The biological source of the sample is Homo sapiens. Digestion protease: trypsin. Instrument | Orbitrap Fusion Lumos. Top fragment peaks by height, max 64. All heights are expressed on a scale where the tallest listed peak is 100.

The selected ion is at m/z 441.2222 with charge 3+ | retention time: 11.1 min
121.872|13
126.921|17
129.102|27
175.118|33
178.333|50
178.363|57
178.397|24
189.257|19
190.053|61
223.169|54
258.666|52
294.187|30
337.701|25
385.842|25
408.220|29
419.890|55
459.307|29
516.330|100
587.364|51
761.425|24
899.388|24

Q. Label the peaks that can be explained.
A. y1 at 175.118; y4 at 459.307; y5 at 516.330; y5 2+ at 258.666; y6 at 587.364; y6 2+ at 294.187; y7 2+ at 337.701; y8 at 761.425; b1 at 190.053; precursor-CH4SO 3+ at 419.890

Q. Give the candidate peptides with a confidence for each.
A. (ac)-M(ox)DKQSSAGGVKR [90%]; or M(ox)DK(ac)QSSAGGVKR [5%]